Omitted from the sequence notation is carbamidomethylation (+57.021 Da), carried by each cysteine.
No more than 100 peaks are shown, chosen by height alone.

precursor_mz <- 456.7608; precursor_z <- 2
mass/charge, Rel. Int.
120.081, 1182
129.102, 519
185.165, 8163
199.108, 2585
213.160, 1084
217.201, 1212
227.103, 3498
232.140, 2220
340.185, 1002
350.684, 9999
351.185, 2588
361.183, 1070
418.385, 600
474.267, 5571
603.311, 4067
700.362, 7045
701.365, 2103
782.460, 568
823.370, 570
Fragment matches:
mz,ion
232.140,y(2) +GR
361.183,y(3) +E
474.267,y(4) +L
603.311,y(5) +E
700.362,y(6) +P
350.684,y(6)++
213.160,b(2) +VI
185.165,a(2)
199.108,internal PE-CO
227.103,internal PE
340.185,internal IPE
351.185,y(6)++ M+1
701.365,y(6) M+1
Top candidate: VIPELEGR
Probability correct: 0.99
Competing matches: -
PTMs: none; Chemical formula: C40H69N11O13; Monoisotopic mass: 911.5076 Da; Bonds covered: 5 of 7; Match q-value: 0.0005; Protein: Glyceraldehyde-3-phosphate dehydrogenase (H312_01383, A0A059F1L6)

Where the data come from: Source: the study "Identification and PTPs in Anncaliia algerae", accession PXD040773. Material from Anncaliia algerae was analysed. The protease here was trypsin. Recorded with HCD fragmentation (instrument: Q Exactive HF).